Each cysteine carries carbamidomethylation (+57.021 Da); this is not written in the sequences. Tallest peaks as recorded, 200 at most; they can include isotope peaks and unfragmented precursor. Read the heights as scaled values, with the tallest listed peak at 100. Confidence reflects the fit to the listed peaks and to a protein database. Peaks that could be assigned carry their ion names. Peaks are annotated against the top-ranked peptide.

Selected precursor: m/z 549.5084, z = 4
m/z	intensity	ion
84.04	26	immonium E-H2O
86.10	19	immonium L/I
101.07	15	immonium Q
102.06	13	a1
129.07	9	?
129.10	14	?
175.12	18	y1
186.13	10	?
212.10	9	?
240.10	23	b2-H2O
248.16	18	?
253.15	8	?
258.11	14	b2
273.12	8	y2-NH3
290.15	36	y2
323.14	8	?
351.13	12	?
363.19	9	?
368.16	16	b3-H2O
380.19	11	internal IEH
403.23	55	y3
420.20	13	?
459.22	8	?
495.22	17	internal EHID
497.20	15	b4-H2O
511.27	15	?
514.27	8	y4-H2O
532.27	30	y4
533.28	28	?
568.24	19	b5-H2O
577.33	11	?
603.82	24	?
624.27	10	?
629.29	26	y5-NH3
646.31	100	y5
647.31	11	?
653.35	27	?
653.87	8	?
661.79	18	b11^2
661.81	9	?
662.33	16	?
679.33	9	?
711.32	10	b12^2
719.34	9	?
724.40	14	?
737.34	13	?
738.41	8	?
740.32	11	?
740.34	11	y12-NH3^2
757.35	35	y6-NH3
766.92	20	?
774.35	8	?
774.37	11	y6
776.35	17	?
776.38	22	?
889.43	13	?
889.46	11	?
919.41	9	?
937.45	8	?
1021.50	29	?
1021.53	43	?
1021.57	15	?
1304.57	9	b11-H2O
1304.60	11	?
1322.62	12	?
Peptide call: EQQEAIEHIDEVQNEIDR
Confidence: fairly confident, 90%
Precursor mass error: -4.2 ppm | Explained intensity: 50% | Measured neutral mass: 2194.004 Da | Stretches of unproven order: E1-Q2, Q3-E11

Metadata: The sample analysed here came from Homo sapiens. Conditions of this sample: strain: induced pluripotent stem cell line 606A1, passage 46; material: cell lysate. Peptides were produced with trypsin as the protease. Recorded on TripleTOF 5600.